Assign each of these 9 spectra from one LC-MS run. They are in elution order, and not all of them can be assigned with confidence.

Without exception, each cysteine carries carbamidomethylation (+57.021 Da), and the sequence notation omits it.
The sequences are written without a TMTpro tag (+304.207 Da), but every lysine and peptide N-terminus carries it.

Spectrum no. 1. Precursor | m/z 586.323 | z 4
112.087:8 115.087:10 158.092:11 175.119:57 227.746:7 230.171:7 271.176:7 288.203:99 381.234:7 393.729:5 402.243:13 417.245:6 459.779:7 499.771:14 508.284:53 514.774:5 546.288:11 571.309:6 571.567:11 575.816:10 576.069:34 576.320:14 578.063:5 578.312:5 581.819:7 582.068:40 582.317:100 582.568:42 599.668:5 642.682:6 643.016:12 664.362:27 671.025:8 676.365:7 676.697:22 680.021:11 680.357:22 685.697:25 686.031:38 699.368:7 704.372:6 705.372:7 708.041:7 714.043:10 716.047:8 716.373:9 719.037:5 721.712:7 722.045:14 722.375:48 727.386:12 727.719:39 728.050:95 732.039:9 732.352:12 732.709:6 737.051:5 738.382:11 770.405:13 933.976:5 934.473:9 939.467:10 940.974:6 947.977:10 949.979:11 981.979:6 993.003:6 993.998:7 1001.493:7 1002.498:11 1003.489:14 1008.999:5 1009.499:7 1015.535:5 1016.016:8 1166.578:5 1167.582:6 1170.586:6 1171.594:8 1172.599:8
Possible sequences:
- RGERPDYKGEEELR	90%
Ions assigned: parent-NH3++++ 13C (582.317), y2+ (288.203), y1+ (175.119), b6++ (508.284), parent-NH3++++ 13C2 (582.568), parent-NH3++++ (582.068), b12+++ 13C (686.031), y8++ (664.362), b12+++ (685.697), b6-NH3++ (499.771), y10++ (770.405), b4++ (402.243), y6+ (732.352), b11+++ 13C (643.016), y1-NH3+ (158.092), y4+ (546.288), Imm-R-NH3 (112.087), parent-H2O++++ (581.819), y2-NH3+ (271.176), b11+++ (642.682), y3+ (417.245), b10+++ (599.668), b4-NH3++ (393.729)

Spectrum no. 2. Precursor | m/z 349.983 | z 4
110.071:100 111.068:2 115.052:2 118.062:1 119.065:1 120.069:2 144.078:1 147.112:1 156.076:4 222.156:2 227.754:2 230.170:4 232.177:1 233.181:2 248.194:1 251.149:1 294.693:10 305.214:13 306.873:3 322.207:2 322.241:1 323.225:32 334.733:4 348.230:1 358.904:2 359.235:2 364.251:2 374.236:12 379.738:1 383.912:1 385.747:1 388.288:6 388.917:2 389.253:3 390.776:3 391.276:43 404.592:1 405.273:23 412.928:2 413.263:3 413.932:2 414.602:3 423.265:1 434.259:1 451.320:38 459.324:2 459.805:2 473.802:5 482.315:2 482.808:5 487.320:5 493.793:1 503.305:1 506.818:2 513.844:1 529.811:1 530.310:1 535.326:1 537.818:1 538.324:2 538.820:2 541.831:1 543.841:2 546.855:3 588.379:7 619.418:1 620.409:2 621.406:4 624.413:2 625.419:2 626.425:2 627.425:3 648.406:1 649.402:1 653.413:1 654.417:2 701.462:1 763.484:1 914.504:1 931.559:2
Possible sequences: not identified

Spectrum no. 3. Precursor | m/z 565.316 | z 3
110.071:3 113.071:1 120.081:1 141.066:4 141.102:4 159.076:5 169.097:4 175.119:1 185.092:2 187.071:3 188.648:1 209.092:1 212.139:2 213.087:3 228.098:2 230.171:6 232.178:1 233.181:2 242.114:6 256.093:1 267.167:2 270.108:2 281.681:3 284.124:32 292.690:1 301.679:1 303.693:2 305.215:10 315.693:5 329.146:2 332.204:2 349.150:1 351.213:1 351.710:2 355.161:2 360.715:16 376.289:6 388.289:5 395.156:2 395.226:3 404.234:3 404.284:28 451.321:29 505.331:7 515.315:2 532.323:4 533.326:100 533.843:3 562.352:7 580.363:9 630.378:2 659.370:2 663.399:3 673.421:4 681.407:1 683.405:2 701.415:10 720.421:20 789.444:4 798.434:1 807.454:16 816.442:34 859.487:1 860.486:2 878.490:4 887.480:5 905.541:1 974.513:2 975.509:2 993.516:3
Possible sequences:
- ALSSGSGESYK	35%
- ALSSGSGSEYK	10%
- anything else	55%
Two adjacent residues could be the other way round.
Ions assigned (top candidate): y1+ (451.321), b5+ (720.421), b6+ (807.454), y3+ (701.415), whole tag (305.215), y5+ (887.480), b6-H2O+ (789.444), b4+ (663.399), b8+ (993.516), y3-H2O+ (683.405), b8-H2O+ (975.509), y6+ (974.513), y3++ (351.213)

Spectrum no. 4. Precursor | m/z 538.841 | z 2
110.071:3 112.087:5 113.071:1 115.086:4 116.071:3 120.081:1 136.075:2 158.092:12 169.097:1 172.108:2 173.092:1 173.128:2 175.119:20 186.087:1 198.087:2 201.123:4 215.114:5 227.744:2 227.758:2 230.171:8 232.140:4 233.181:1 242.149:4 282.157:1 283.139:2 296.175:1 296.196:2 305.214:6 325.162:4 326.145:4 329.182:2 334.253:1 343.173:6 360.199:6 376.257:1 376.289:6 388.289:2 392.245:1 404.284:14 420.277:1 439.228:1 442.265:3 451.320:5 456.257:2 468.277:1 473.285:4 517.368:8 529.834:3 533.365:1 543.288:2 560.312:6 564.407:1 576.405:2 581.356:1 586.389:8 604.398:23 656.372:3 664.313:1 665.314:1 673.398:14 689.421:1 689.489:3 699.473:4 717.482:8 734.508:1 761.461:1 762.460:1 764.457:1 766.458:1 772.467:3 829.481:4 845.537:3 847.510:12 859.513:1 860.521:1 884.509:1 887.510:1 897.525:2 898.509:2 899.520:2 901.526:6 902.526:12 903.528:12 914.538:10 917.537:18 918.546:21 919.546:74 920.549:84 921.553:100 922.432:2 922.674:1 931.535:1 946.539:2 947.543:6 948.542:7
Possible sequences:
- VLSLQGR	95%
Ions assigned: b3+ (604.398), y1+ (175.119), y6+ (673.398), b1+ (404.284), y1-NH3+ (158.092), b3-H2O+ (586.389), b2+ (517.368), b4+ (717.482), y5+ (560.312), a1+ (376.289), whole tag (305.214), y3-NH3+ (343.173), y3+ (360.199), Imm-R-NH3 (112.087), y2-NH3+ (215.114), y2+ (232.140), b4-H2O+ (699.473), y4+ (473.285), parent-H2O++ (529.834), a4+ (689.489), b5+ (845.537), y6-NH3+ (656.372), LSLQ internal (442.265), y4-NH3+ (456.257), a3+ (576.405), SLQ internal (329.182), y5-NH3+ (543.288)

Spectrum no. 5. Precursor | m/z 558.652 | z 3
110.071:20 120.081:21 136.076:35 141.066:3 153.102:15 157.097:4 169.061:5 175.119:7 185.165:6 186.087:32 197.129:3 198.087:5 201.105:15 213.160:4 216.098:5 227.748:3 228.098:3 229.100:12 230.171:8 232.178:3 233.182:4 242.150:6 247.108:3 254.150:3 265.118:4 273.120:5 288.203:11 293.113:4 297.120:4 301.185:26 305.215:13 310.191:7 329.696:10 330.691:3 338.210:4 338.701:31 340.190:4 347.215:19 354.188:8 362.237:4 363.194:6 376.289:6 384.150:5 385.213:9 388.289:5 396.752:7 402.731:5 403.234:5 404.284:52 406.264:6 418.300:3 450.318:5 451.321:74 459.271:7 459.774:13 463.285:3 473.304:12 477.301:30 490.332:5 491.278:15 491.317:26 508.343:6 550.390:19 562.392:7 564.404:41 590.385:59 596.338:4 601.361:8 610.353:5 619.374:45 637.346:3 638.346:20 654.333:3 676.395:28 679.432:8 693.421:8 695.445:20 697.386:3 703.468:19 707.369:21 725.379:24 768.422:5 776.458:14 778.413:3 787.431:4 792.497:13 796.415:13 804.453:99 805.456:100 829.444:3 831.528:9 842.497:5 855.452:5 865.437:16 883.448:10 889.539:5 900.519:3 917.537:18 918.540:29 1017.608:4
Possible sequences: unidentified
A peptide near this m/z would explain some peaks: GEFSASPMLK (3+), giving y1+ (451.321), b2+ (491.278), y2+ (564.404), b3+ (638.346), y3+ (695.445), b4+ (725.379), y4+ (792.497), b5+ (796.415), b6+ (883.448)

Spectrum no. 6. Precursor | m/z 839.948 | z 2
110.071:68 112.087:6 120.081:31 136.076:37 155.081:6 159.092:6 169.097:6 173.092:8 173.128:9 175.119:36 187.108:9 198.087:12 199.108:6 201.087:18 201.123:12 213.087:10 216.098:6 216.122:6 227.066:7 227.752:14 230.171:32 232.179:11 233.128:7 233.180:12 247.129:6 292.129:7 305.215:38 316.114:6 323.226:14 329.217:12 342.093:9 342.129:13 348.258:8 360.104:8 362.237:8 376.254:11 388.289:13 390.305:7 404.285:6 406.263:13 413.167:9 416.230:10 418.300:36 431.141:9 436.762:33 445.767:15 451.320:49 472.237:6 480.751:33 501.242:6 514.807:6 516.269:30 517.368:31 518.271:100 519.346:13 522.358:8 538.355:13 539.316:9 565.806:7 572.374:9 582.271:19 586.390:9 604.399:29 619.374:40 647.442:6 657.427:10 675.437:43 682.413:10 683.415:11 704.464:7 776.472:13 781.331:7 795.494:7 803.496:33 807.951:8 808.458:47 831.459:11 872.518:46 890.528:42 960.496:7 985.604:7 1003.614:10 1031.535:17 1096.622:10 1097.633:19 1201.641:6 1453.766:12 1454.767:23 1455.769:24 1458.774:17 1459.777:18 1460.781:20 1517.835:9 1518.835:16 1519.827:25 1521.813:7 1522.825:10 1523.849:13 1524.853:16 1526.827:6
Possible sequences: unassigned

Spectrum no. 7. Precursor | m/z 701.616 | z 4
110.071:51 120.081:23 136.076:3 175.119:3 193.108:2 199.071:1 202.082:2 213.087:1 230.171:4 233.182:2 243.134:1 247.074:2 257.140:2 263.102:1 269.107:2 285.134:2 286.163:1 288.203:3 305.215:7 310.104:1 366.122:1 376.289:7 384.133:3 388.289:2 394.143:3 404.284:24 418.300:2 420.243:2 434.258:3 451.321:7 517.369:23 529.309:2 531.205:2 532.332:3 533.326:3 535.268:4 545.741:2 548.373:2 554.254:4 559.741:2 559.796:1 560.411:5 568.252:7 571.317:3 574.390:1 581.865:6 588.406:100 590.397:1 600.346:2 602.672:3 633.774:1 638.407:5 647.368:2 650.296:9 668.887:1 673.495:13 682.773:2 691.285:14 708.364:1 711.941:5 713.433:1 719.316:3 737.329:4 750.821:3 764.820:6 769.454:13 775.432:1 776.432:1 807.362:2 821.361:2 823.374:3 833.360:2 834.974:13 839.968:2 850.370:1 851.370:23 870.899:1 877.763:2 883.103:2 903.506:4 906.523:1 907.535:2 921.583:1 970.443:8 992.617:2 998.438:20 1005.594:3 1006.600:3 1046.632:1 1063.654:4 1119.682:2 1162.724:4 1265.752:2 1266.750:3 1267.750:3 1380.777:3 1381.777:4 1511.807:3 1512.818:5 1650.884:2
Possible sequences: unidentified

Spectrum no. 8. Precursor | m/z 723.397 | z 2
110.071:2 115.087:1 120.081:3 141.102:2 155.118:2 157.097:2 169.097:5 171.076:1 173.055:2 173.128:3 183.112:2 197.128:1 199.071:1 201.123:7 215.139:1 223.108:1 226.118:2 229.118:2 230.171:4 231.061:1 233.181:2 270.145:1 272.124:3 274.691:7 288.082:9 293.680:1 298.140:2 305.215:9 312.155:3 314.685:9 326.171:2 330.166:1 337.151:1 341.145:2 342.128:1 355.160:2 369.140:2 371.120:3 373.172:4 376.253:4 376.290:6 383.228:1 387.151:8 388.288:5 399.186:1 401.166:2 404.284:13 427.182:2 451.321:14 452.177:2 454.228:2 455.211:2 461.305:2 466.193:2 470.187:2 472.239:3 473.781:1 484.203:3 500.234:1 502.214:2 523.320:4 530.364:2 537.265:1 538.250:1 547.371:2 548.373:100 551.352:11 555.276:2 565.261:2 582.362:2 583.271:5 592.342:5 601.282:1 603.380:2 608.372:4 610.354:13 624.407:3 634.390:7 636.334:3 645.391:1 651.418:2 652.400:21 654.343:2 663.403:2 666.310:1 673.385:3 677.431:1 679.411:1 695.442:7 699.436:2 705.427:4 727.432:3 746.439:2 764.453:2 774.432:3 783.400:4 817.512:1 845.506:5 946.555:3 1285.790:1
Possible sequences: unidentified

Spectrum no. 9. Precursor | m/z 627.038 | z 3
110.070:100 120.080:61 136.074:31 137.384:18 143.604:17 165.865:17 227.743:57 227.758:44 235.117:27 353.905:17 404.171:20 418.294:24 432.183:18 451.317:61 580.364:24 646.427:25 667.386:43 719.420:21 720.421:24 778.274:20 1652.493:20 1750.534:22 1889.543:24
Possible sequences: unassigned

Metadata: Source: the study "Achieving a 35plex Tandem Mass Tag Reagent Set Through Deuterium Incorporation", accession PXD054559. Biological source: Homo sapiens. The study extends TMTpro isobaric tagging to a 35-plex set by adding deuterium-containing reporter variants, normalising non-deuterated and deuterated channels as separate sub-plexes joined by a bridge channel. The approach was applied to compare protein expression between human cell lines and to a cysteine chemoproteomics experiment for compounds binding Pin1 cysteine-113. Experimental condition: material: cells. Protein digestion was performed with trypsin. Fragmentation method: HCD.